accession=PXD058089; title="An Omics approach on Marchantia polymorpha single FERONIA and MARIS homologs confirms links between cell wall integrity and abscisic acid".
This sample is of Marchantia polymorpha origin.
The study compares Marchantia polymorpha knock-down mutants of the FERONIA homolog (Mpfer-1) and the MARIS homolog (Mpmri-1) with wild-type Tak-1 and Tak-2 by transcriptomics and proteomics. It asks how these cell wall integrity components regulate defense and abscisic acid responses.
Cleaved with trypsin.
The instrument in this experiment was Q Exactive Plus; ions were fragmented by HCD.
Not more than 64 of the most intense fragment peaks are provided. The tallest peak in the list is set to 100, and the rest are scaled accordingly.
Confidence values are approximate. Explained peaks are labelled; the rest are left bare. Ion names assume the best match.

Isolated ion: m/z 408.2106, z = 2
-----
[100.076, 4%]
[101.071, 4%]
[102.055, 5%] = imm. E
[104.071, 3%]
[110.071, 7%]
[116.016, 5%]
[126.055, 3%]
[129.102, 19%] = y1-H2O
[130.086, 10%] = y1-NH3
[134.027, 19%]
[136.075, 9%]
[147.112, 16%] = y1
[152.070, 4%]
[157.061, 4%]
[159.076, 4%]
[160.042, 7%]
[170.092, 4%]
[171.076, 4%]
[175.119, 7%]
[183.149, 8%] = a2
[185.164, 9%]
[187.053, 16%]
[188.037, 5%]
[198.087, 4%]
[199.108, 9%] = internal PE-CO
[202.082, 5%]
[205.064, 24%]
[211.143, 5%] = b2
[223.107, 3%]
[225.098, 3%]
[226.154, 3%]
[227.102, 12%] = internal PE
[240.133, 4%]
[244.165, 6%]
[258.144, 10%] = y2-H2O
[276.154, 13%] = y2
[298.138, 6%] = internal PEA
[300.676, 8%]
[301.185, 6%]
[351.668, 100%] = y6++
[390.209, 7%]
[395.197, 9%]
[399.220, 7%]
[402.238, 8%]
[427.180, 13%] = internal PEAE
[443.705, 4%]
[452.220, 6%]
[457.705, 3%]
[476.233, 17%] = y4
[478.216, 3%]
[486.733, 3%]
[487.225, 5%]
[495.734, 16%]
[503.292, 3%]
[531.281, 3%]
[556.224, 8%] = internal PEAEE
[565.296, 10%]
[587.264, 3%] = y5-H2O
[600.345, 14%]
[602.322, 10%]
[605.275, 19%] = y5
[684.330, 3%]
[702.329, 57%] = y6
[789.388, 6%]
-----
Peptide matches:
#1 IPEAEEK [99%]
Chemical formula: C35H58N8O14; Calculated mass: 814.4072 Da; Matched intensity: 52%; Bonds covered: 5 of 6; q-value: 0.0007; Protein match: 20 kDa chaperonin, chloroplastic (AXG93_1040s1240, A0A176VF36); Residues: 171-177